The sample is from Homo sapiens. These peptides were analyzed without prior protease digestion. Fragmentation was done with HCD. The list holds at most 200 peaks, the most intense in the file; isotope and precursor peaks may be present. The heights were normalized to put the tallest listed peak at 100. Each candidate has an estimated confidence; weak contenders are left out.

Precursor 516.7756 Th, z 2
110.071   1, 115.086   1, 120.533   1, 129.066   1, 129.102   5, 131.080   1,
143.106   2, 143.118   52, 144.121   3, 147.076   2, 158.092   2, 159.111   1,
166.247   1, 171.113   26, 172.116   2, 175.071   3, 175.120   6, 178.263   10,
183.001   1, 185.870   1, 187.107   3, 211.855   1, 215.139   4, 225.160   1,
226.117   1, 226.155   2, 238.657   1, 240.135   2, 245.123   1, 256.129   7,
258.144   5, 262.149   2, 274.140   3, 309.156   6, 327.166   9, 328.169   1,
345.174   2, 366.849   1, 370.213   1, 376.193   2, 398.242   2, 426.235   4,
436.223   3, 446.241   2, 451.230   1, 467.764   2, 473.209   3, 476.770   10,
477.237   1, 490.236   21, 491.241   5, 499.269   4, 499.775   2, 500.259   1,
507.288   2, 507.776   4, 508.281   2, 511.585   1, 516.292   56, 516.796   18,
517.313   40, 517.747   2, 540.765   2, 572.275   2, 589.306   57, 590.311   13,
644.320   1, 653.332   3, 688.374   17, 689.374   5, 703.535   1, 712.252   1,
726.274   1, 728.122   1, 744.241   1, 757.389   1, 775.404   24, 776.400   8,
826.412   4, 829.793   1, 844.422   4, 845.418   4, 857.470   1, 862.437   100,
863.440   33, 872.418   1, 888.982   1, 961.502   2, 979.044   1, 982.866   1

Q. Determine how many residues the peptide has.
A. Residue count: 10.

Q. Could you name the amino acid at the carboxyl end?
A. Arginine, written R.

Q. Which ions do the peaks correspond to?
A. 175.120 (y1); 262.149 (y2); 376.193 (y3); 490.236 (y4); 589.306 (y5); 688.374 (y6); 775.404 (y7); 862.437 (y8); 961.502 (y9); 171.113 (b2); 258.144 (b3); 345.174 (b4); 158.092 (y1-NH3); 245.123 (y2-NH3); 473.209 (y4-NH3); 572.275 (y5-NH3); 757.389 (y7-H2O); 844.422 (y8-H2O); 845.418 (y8-NH3); 240.135 (b3-H2O); 327.166 (b4-H2O); 426.235 (b5-H2O); 143.118 (a2); 507.776 (p-H2O++); 147.076 (SS-CO internal); 159.111 (VS-CO internal); 175.071 (SS internal); 187.107 (VS internal); 256.129 (VSS-H2O internal); 274.140 (VSS internal); 144.121 (a2 13C); 172.116 (b2 13C); 328.169 (b4-H2O 13C); 491.241 (y4 13C); 508.281 (p-H2O++ 13C); 590.311 (y5 13C); 689.374 (y6 13C); 863.440 (y8 13C)

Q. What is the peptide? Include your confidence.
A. AVSSVVNNSR (confidence 0.99)

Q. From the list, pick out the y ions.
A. y1, y2, y3, y4, y5, y6, y7, y8 and y9.

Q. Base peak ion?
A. The ion at m/z 862.437 is y8, corresponding to the last 8 residues (SSVVNNSR), charge 1+.